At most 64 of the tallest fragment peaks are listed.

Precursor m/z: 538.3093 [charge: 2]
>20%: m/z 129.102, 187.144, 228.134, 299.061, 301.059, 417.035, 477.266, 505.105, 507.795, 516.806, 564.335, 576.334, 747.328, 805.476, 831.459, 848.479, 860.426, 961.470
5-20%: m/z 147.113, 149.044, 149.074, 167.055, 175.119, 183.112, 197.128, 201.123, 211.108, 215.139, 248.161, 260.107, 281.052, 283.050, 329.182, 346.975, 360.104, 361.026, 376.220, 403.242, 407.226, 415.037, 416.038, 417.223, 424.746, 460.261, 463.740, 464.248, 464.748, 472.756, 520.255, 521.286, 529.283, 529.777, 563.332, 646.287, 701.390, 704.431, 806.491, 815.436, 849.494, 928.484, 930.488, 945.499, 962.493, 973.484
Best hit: LNTK(carb)VTGATK
Confidence in the match: 0.90
Formula: C45H82N14O16; Calculated monoisotopic mass: 1074.6033 Da; Precursor mass error: +0.7 ppm; Backbone bonds with an ion: 7 of 9; Protein: Dihydrolipoyl dehydrogenase, mitochondrial (Dld, O08749); Organism: Mus musculus; Neutral mass: 1074.604 Da; Order not shown by the fragments: L1-N2, G7-A8
Peaks accounted for: 129.102 y1-H2O, 147.113 y1, 211.108 b2-NH3, 228.134 b2, 248.161 y2, 329.182 b3, 376.220 y4, 424.746 y8^2+, 472.756 y9-H2O^2+, 477.266 y5, 576.334 y6, 831.459 y8-NH3, 848.479 y8, 945.499 y9-NH3

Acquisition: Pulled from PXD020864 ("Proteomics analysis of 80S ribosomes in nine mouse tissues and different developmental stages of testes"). The sample comes from Mus musculus. The sample: material: kidney; time: adult; extract: 80S ribosome (monosome) proteins. The proteins had been digested by trypsin. Instrument: Orbitrap Fusion Lumos (fragmentation by HCD).